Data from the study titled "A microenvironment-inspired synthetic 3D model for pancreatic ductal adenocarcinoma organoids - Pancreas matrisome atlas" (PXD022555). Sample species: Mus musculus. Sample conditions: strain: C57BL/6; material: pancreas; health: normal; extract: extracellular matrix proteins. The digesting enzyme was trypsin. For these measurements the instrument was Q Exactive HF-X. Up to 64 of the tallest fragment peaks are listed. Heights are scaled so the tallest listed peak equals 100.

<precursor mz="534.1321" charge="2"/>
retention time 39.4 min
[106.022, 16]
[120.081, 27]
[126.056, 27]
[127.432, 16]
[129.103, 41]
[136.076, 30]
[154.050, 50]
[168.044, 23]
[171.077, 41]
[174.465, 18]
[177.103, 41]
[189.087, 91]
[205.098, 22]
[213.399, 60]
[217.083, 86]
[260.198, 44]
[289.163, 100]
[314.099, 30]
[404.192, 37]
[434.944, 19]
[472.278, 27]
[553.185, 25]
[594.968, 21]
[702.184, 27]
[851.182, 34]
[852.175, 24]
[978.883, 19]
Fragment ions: y3 +GGR 289.163, y4 +D 404.192, y5 +C[Methylthio] 553.185, y6 +C[Methylthio] 702.184, y7 +C[Methylthio] 851.182, b2 +SE 217.083, a2 189.087
Candidates, best first: {"SEC[Methylthio]C[Methylthio]C[Methylthio]DGGR": 0.99}
Mods: methylthio (MMTS) blocking on C3, methylthio (MMTS) blocking on C4 and methylthio (MMTS) blocking on C5 | Molecular formula: C34H58N12O15S6 | Monoisotopic mass: 1066.2469 Da | Bond coverage: 5 of 8 | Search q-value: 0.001 | Stretches of unproven order: S1-E2, G7-R9